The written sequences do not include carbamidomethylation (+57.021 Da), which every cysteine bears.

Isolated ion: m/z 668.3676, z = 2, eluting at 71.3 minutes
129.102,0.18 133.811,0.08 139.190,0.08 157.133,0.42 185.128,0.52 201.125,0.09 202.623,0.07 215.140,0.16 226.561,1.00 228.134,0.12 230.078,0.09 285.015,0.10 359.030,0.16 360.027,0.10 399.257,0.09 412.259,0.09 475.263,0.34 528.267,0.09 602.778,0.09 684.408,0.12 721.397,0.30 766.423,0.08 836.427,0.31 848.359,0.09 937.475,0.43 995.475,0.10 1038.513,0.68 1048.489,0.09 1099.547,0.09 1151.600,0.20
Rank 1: ALLTTDFVGVSGR
Confidence: near certain
Lower-ranked matches: none
PTMs: none
Mass error: +0.9 ppm
Explained intensity: 54%
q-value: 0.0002
Organism: Fervidobacterium gondwanense
Neutral mass: 1334.721 Da
Order not shown by the fragments: A1-L2, F7-V8, G9-R13
Interpreted peaks: 475.263 is y5; 721.397 is y7; 836.427 is y8; 937.475 is y9; 1038.513 is y10; 1151.600 is y11; 185.128 is b2; 399.257 is b4; 157.133 is a2; 215.140 is int LT

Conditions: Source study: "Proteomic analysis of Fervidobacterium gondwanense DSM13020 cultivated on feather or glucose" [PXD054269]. Taxonomy: Fervidobacterium gondwanense DSM 13020. Recorded for this sample: strain: DSM 13020; genome: CP126501. Proteins were proteolysed with trypsin. Instrument of acquisition: Orbitrap Exploris 480.